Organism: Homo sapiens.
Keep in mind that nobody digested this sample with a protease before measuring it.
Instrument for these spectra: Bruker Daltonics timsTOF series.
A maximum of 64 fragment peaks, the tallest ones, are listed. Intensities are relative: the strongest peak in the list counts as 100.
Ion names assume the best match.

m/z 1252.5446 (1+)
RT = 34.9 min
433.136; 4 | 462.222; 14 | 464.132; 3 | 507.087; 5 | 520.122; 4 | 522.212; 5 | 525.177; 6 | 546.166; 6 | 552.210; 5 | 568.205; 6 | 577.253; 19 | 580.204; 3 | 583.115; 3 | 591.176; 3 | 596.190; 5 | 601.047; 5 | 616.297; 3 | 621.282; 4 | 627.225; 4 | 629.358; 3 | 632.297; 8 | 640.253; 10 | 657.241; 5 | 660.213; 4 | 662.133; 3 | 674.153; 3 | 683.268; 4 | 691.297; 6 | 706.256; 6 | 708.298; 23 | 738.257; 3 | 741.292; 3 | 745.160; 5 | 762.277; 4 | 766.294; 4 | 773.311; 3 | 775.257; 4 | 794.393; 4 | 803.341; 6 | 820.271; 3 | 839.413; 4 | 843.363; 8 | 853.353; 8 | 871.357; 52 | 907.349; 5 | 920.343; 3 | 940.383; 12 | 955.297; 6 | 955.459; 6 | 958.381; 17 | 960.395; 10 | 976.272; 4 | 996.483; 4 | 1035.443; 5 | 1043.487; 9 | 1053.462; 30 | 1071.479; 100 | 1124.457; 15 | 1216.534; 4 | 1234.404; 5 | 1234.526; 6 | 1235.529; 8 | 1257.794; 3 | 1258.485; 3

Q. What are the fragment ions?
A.
m/z 433.136: internal ADDM
m/z 462.222: b4
m/z 577.253: b5
m/z 691.297: b6-NH3
m/z 708.298: b6
m/z 773.311: y6-H2O
m/z 843.363: a7
m/z 853.353: b7-H2O
m/z 871.357: b7
m/z 940.383: b8-H2O
m/z 958.381: b8
m/z 1043.487: a9
m/z 1053.462: b9-H2O
m/z 1071.479: b9
m/z 1124.457: y9
m/z 1234.526: prec-H2O
m/z 1235.529: prec-NH3

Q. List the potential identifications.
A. KFADDMYSLY (confident, 99%)

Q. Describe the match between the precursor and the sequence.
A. Computed m/z 1252.5555, giving -8.7 ppm error.

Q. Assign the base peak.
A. The identity of the m/z 1071.479 peak is b9: the first 9 residues (KFADDMYSL), charge 1+.

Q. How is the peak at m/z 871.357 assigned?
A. m/z 871.357 is labelled b7, which refers to the first 7 residues (KFADDMY), charge 1+.